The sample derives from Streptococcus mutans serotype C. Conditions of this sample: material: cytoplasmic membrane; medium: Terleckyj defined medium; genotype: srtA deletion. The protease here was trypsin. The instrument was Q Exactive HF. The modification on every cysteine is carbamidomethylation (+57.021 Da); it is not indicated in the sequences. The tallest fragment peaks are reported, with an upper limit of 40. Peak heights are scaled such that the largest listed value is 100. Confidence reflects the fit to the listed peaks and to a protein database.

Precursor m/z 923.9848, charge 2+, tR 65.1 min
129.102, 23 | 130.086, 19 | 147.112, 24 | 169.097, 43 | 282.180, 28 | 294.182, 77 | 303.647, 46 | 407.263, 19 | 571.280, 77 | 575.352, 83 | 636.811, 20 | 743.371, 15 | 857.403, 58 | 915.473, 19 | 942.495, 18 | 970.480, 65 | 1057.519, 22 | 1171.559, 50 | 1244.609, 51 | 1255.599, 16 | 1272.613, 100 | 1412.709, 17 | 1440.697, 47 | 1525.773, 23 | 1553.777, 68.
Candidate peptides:
* RGELDTANISNTPALFK 99%
Molecular formula: C80H131N23O27; Calculated monoisotopic mass: 1845.9585 Da; Error: -1.9 ppm; Matched intensity: 93%; Backbone bonds with an ion: 10 of 16; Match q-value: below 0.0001; Protein: Peptide ABC transporter substrate-binding protein (IGS65_006550, A0AAX1K1D8); Residues: 266-282; Species: Streptococcus mutans; Residues whose order the peaks leave open: R1-D5, T6-A7, P13-A14
Labelled peaks: 129.102 -> y1-H2O, 130.086 -> y1-NH3, 147.112 -> y1, 169.097 -> internal PA, 282.180 -> internal PAL, 294.182 -> y2, 407.263 -> y3, 571.280 -> b5, 575.352 -> y5, 636.811 -> b12²⁺, 743.371 -> b7, 857.403 -> b8, 915.473 -> parent-NH3²⁺, 942.495 -> a9, 970.480 -> b9, 1057.519 -> b10, 1171.559 -> b11, 1244.609 -> a12, 1255.599 -> b12-NH3, 1272.613 -> b12, 1412.709 -> a14, 1440.697 -> b14, 1553.777 -> b15